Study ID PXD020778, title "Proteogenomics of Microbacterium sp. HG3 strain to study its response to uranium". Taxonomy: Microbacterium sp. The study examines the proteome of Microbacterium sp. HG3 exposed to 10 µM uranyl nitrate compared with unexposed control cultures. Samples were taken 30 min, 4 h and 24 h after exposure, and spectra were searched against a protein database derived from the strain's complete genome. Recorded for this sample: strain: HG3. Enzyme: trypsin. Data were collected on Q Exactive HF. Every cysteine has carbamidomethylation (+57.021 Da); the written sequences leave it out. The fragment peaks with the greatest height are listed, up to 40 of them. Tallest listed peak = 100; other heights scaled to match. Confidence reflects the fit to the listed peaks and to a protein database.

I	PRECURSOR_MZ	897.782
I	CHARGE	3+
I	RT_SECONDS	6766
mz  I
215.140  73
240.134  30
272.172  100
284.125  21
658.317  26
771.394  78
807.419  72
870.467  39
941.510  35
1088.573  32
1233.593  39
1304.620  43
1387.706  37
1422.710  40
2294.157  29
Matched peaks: 272.172 -> y2 +PR; 658.317 -> y5 +EQE; 771.394 -> y6 +I; 870.467 -> y7 +V; 941.510 -> y8 +A; 1088.573 -> y9 +F; 1387.706 -> y12 +PAM; 807.419 -> b6; 1233.593 -> b10; 1304.620 -> b11 +A; 240.134 -> internal-APA; 284.125 -> internal-DAP
Assignment: RFELFNPVDDAPAMFAVIEQEPR (90%)
Modifications: none
Elemental formula: C122H183N31O36S
Calculated monoisotopic mass: 2690.3163 Da
Bonds covered: 9 of 22
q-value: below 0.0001
Measured neutral mass: 2690.324 Da
Order not fixed by the main ion series: R1-N6, P7-D10, P12-M14, E19-E21, P22-R23